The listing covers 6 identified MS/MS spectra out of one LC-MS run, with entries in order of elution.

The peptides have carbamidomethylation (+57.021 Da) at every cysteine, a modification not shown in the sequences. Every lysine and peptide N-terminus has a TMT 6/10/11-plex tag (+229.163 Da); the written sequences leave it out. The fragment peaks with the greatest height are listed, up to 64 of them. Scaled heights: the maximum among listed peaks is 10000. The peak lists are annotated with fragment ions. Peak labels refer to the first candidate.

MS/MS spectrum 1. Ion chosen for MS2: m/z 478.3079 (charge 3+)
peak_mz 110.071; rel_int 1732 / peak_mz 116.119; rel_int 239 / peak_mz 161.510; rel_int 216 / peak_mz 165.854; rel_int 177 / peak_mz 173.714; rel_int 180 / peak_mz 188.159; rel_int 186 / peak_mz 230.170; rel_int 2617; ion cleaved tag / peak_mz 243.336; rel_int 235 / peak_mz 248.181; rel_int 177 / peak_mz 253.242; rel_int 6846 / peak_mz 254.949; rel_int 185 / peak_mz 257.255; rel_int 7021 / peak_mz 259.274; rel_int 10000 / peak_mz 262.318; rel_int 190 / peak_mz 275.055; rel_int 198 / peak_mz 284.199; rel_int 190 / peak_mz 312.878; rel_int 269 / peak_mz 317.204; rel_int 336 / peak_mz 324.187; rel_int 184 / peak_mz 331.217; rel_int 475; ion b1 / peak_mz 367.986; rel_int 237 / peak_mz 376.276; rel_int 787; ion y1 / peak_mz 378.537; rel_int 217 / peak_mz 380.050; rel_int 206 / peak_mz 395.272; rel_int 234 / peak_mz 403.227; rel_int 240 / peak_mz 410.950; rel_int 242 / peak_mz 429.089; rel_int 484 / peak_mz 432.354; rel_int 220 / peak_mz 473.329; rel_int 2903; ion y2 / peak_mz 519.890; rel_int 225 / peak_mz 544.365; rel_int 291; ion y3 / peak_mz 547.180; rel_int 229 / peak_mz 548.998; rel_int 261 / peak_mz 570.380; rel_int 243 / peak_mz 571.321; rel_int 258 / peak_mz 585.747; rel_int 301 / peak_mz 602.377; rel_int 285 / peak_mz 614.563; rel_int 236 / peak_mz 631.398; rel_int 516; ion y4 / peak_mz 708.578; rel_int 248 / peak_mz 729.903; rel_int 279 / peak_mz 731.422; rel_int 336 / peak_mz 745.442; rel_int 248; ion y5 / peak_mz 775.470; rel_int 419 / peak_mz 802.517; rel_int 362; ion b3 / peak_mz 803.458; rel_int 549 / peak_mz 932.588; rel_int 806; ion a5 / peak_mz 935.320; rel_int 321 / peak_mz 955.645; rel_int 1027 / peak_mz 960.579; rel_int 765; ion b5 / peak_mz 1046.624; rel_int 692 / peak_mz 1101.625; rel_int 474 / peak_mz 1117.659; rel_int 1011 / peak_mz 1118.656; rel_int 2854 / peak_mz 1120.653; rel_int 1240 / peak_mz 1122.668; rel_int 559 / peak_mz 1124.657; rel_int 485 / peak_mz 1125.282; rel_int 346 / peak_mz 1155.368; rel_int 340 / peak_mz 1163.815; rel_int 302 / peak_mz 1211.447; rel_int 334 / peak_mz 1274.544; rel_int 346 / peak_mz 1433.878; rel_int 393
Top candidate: TKNSAPK - 90%
Mass error: +0.1 ppm; Matched intensity: 18%; Bonds covered: 6 of 6; Protein's organism: Mytilus galloprovincialis; Measured neutral mass: 1431.902 Da

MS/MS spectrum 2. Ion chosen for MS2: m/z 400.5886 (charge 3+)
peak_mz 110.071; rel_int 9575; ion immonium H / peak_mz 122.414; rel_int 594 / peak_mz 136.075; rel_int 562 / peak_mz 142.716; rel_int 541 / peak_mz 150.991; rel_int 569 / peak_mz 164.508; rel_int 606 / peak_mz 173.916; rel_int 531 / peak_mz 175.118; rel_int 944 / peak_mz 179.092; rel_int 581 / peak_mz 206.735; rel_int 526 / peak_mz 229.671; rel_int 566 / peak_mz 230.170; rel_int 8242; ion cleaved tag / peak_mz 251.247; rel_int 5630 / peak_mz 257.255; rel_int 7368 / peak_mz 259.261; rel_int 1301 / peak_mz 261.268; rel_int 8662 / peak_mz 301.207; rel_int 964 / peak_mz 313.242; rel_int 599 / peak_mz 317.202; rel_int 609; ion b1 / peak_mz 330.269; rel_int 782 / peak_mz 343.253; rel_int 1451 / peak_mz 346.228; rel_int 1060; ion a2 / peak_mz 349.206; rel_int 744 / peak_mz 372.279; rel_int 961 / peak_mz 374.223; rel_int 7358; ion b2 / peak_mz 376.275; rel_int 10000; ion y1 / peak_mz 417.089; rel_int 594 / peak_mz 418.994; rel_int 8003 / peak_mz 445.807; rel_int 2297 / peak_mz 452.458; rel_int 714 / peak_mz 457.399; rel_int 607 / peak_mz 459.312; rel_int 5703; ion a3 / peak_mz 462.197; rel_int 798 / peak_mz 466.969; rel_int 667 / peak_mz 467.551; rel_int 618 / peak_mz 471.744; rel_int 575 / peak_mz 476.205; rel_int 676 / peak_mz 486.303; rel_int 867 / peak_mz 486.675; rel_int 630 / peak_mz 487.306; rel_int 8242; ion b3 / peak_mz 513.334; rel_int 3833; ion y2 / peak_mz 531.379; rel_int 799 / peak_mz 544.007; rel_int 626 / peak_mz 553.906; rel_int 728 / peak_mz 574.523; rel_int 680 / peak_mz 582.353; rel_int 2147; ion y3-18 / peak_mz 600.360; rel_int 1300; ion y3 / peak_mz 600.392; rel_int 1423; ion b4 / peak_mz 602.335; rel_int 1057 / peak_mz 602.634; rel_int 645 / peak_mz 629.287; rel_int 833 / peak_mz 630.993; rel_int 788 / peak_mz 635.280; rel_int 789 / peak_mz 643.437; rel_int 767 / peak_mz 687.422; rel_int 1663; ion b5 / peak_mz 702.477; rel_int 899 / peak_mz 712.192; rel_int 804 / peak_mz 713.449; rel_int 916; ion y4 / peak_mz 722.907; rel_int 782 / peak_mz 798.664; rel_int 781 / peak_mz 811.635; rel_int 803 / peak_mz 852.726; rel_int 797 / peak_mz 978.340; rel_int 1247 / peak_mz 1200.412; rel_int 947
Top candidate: SGILSHK - 99%
Mass error: +0.0 ppm; Matched intensity: 48%; Bonds covered: 6 of 6; Protein's organism: Mytilus galloprovincialis; Measured neutral mass: 1198.744 Da

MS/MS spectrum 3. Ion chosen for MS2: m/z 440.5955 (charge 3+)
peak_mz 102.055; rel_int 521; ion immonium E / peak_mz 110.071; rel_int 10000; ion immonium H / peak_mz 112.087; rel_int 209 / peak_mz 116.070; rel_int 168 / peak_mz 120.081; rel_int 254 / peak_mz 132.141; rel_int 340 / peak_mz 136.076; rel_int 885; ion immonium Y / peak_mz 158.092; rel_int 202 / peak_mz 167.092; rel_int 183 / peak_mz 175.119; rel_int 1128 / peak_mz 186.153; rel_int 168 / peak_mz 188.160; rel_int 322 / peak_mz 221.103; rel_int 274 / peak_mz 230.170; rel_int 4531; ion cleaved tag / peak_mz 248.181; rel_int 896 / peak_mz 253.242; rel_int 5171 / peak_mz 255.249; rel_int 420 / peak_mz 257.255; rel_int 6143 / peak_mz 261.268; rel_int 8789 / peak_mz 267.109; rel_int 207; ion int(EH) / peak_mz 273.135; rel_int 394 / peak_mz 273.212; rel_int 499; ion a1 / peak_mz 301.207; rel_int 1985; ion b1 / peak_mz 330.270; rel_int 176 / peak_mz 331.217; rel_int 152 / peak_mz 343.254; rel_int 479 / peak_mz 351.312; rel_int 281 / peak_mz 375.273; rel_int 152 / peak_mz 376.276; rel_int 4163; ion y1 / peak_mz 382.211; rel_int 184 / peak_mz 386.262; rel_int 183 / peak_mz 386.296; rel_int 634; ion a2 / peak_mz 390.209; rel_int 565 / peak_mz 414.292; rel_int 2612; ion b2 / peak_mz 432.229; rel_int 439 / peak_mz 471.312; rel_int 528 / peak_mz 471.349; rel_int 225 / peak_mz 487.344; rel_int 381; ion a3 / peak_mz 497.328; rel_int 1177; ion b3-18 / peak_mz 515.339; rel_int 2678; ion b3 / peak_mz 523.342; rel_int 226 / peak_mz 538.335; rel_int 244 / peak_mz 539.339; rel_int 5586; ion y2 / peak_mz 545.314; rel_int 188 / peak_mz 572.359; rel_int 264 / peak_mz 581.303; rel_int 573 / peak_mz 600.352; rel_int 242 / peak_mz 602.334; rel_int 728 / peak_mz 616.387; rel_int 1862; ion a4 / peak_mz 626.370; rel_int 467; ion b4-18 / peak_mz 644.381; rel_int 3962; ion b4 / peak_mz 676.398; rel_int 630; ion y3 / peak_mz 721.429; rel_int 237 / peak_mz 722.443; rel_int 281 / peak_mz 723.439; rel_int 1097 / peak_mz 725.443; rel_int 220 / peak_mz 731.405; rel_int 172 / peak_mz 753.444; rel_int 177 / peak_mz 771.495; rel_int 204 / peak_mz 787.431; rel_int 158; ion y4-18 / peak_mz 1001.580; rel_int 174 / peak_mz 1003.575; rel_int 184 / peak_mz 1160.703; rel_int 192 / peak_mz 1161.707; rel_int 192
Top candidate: AITEHYK - 99%
Mass error: -0.3 ppm; Matched intensity: 56%; Bonds covered: 6 of 6; Protein's organism: Mytilus galloprovincialis; Measured neutral mass: 1318.765 Da

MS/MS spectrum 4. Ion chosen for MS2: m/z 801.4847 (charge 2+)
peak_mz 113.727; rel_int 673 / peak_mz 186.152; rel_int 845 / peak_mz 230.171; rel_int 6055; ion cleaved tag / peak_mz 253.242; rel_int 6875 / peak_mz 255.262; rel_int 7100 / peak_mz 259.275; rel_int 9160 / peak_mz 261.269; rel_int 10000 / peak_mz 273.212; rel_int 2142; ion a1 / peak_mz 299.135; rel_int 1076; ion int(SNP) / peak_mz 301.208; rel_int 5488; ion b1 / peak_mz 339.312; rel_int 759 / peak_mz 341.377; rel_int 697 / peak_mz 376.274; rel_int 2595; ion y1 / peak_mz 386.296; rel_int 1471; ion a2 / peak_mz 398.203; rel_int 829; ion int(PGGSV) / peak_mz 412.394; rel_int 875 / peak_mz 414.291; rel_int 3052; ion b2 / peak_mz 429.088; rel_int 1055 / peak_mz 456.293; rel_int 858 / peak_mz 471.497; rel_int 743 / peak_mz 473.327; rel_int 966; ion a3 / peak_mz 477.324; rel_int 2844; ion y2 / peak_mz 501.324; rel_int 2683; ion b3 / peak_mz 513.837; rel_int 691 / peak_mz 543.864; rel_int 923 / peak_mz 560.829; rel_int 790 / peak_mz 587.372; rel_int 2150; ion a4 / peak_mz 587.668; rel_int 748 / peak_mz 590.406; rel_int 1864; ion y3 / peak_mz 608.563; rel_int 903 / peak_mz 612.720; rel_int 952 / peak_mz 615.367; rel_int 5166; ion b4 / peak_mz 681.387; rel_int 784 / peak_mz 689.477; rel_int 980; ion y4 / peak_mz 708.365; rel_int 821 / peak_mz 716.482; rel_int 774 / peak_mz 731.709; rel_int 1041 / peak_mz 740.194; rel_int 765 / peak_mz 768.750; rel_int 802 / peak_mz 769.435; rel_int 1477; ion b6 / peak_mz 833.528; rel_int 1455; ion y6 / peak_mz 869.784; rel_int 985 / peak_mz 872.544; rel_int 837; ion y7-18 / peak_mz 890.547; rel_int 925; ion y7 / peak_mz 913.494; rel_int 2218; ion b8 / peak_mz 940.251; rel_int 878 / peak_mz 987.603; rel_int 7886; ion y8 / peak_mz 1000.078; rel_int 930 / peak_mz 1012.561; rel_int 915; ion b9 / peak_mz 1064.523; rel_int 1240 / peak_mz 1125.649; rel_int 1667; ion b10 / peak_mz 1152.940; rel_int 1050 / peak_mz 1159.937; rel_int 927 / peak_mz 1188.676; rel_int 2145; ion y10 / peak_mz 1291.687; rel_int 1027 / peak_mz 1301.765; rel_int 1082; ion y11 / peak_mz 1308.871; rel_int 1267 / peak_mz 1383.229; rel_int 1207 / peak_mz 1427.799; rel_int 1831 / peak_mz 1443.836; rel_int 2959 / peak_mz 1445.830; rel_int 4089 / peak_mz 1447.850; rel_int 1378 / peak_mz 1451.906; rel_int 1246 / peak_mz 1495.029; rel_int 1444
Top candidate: AISNPGGSVITK - 99%
Mass error: -0.3 ppm; Matched intensity: 45%; Bonds covered: 10 of 11; Protein's organism: Mytilus galloprovincialis; Measured neutral mass: 1600.955 Da

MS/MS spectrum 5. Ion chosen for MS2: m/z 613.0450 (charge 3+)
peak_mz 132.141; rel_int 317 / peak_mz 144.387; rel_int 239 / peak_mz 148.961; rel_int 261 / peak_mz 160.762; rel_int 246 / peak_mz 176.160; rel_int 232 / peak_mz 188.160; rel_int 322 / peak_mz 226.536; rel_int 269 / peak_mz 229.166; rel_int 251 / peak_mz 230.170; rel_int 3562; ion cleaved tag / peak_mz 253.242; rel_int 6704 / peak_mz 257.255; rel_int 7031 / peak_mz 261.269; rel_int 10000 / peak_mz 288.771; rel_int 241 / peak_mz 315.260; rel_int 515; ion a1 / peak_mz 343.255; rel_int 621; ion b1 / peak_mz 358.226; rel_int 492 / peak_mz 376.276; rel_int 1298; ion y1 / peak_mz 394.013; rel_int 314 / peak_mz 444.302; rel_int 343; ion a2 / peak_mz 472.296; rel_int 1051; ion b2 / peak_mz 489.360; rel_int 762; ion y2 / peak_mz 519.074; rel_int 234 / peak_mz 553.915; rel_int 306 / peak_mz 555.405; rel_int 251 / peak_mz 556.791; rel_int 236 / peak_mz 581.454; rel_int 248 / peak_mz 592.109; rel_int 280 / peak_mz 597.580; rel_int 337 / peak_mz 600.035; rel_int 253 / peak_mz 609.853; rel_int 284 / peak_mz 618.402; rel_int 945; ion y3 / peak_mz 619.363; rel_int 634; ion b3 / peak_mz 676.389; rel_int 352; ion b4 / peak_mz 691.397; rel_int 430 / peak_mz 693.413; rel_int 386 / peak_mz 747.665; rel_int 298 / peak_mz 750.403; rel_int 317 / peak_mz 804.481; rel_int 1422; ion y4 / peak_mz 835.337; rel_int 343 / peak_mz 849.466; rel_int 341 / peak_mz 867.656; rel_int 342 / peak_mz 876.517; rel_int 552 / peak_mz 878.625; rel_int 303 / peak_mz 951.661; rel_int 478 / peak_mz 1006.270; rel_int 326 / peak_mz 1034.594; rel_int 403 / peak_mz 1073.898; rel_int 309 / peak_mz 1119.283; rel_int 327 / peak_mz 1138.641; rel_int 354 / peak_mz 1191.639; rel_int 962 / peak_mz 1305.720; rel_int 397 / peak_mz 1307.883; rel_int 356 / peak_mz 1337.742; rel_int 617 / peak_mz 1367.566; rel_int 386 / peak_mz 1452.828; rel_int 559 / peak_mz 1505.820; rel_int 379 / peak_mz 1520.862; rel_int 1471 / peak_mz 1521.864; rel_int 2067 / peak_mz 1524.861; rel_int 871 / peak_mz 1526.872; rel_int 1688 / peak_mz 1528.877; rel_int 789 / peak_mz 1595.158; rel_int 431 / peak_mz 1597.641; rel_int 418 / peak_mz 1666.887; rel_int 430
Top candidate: LEFGKWEIK - 90%
Mass error: +0.7 ppm; Matched intensity: 20%; Bonds covered: 8 of 8; Protein's organism: Mytilus galloprovincialis; Measured neutral mass: 1836.113 Da

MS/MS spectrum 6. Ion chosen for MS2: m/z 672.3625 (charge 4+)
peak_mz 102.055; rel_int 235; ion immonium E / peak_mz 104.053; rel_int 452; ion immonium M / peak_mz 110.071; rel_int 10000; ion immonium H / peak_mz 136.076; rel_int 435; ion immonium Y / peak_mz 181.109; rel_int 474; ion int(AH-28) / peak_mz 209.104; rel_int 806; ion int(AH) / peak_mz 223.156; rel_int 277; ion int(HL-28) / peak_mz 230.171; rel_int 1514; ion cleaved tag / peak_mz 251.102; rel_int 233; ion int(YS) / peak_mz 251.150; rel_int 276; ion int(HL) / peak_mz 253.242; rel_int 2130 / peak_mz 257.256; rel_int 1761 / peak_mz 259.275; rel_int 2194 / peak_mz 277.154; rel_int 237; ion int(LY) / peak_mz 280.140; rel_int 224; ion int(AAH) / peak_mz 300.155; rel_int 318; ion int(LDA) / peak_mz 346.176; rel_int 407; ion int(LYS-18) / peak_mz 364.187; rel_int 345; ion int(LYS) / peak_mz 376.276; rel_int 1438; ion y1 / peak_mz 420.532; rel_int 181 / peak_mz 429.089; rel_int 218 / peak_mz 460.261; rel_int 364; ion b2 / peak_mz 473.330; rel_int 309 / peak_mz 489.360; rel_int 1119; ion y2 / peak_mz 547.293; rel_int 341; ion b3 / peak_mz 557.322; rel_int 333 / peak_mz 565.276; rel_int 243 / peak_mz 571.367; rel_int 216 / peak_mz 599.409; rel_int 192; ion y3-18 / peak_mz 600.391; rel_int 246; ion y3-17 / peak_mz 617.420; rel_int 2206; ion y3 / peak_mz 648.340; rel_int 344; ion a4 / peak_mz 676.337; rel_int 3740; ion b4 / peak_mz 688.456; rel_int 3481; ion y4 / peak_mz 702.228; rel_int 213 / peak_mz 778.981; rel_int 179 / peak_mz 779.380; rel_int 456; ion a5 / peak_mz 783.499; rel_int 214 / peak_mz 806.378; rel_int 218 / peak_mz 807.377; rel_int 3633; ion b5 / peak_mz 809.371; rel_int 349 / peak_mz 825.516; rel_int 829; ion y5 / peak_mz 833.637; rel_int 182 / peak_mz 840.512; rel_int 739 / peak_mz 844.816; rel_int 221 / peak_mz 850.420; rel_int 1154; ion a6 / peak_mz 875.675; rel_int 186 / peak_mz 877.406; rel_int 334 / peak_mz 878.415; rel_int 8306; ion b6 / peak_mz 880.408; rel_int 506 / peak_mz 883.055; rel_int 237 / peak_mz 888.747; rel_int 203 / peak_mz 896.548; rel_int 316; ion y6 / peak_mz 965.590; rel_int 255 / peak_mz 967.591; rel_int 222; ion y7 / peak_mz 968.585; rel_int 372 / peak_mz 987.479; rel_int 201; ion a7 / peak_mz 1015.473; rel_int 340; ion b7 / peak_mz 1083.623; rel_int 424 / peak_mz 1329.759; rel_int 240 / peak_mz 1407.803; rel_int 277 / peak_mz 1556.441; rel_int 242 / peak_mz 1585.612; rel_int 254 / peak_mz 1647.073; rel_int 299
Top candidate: TESEMAHLYSLLDAAHAQLK - 99%
Mass error: +0.3 ppm; Matched intensity: 77%; Bonds covered: 13 of 19; Measured neutral mass: 2685.421 Da

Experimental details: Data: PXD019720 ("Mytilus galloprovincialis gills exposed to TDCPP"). The sample was taken from Mytilus galloprovincialis. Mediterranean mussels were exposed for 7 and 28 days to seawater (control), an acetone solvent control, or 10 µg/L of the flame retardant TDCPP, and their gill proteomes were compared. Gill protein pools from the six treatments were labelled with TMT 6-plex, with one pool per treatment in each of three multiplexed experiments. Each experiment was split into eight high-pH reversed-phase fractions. Conditions of this sample: run type: fraction series; material: gills; mixed conditions: control, solvent control (acetone) and TDCPP 10 µg/L at 7 and 28 days; extract: high pH reversed-phase peptide fraction; fraction: fraction 7. Digestion enzyme: trypsin. Which instrument? LTQ Orbitrap Elite.